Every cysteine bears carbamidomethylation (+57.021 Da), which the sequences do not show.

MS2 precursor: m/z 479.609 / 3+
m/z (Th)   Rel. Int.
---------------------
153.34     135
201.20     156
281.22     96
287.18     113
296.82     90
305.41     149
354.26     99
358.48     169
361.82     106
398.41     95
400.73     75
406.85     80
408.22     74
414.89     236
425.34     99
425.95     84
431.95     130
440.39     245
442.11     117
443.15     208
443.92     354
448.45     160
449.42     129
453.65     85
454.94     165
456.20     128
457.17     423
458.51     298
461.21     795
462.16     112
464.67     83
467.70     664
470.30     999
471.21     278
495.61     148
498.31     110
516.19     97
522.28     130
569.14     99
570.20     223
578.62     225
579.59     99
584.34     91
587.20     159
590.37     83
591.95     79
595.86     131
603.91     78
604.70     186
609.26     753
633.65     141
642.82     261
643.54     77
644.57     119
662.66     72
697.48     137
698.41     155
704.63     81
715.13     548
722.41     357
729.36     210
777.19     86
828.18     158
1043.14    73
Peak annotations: 281.22: y2, 358.48: b7^2, 361.82: y6^2, 414.89: b8^2, 425.95: y7^2, 458.51: b9^2, 461.21: y8^2, 516.19: b5, 522.28: y4, 578.62: b11^2, 587.20: b6, 604.70: y11^2, 609.26: y5, 642.82: b12^2, 662.66: y12^2, 715.13: b7, 722.41: y6, 828.18: b8
Best candidate: IDSLSAQLSQLQK[+6.0201] [0.99]
Mods: a heavy SILAC label on K13
Theoretical neutral mass: 1435.7978 Da
Explained intensity: 38%
Protein match: Prelamin-A/C (Lmna, P48678)
Neutral mass: 1435.805 Da
Order not shown by the fragments: S3-S5, Q10-L11

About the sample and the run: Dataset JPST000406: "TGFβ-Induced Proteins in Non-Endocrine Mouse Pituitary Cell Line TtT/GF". The sample comes from Mus musculus. Recorded for this sample: strain: TtT/GF; material: cultured cells; silac mix: vehicle (light) and SB431542 TGFβ receptor I inhibitor (heavy); fraction: fraction 6. Proteolysis: trypsin. The mass spectrometer used for acquisition was LTQ Orbitrap. Fragment tolerance: 0.5 m/z.